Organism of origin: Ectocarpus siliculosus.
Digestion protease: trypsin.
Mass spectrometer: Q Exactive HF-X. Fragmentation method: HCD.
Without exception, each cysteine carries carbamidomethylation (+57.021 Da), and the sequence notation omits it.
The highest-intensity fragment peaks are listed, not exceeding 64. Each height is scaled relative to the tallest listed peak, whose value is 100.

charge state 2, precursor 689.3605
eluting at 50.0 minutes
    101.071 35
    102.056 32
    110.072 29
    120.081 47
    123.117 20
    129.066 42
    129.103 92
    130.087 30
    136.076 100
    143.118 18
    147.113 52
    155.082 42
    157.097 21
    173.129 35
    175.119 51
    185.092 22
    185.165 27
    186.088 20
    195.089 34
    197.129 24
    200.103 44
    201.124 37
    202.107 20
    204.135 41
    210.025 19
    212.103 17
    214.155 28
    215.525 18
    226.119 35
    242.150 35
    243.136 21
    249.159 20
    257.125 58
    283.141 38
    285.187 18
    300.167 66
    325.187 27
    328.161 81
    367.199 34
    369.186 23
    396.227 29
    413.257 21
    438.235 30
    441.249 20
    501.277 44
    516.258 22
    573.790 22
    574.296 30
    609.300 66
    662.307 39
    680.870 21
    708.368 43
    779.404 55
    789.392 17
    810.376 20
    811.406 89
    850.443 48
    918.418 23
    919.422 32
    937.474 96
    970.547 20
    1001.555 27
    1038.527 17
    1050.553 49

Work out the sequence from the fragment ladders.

The precursor ion (m/z 689.3605, charge 2+) has a neutral mass of 1376.706 Da.

The y-ion series, read from the C-terminus, with a start of 19.018 (water plus a proton):
y1 147.113: +128.095 = K
y2 204.135: +57.022 = G
y3 367.199: +163.064 = Y
y4 438.235: +71.036 = A
y6 609.300: +171.065 = a mass that would fit G + N
y7 708.368: +99.068 = V
y8 779.404: +71.036 = A
y9 850.443: +71.039 = A
y10 937.474: +87.031 = S
y11 1050.553: +113.079 = L/I
Mass difference, last y ion to MH+: 327.16 = an open gap

b-ion series, N-terminus onward, starting at 1.007 (a proton):
b ion 129.066: +128.059 = a mass that would fit Q, or A + G
b ion 200.103: +71.037 = A
b ion 257.125: +57.022 = G
b ion 328.161: +71.036 = A
b ion 441.249: +113.088 = L/I

These steps get as far as [128.059 Da]AGALSAAV[171.065 Da]AYGK, leaving the gaps open. L = Leu or Ile.

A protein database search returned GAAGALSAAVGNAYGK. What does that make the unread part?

The gap of 128.059 is GA, calculated 128.059.
The gap of 171.065 is GN, calculated 171.064.
Peptide mass: 1376.705 Da (calculated).

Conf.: firm
Identified fragments:
101.071: a2
129.066: b2
129.103: y1-18
130.087: y1-17
136.076: immonium Y
147.113: y1
200.103: b3
204.135: y2
242.150: internal GAL
257.125: b4
300.167: a5
328.161: b5
367.199: y3
438.235: y4
441.249: b6
609.300: y6
708.368: y7
779.404: y8
850.443: y9
937.474: y10
1050.553: y11